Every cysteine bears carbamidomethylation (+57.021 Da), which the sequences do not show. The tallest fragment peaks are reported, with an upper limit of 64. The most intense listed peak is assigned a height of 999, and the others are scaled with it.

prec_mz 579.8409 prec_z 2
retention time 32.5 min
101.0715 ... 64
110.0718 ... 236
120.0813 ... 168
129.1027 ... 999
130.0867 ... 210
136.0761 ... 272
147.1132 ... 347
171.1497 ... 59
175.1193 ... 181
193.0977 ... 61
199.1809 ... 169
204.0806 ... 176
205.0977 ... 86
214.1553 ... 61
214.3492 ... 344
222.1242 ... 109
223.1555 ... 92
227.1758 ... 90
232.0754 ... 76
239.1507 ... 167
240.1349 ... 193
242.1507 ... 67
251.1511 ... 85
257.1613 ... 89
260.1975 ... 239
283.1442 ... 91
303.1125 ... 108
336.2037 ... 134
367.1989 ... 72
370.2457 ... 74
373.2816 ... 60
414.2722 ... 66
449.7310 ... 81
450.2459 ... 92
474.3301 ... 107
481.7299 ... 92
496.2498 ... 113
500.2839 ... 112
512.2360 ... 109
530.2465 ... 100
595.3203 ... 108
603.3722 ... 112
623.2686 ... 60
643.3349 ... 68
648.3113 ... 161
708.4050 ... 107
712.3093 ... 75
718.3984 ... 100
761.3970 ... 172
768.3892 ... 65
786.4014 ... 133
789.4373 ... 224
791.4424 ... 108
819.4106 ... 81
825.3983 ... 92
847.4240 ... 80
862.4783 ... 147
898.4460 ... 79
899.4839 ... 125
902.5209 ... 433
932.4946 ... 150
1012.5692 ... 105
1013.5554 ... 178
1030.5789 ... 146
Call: KQLADETLLK (confidence 0.99)
Modified residues: none; Molecular formula: C51H91N13O17; Monoisotopic mass: 1157.6656 Da; Matched intensity: 47%; Protein match: Lamin-B1 (LMNB1, P20700); Position in protein: 182-191; Species: Homo sapiens; Order taken from the database: none
Labelled peaks: 129.1027 is y1-H2O | 902.5209 is y8 | 147.1132 is y1 | 260.1975 is y2 | 789.4373 is y7 | 130.0867 is y1-NH3 | 240.1349 is b2-NH3 | 1013.5554 is y9-NH3 | 239.1507 is b2-H2O | 1030.5789 is y9 | 786.4014 is b7 | 899.4839 is b8 | 603.3722 is y5 | 474.3301 is y4 | 1012.5692 is b9 | 718.3984 is y6 | 450.2459 is b8++ | 257.1613 is b2 | 370.2457 is b3 | 768.3892 is b7-H2O | 101.0715 is Q immonium | 373.2816 is y3

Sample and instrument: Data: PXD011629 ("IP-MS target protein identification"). Proteins were digested with trypsin. Precursors were fragmented using HCD.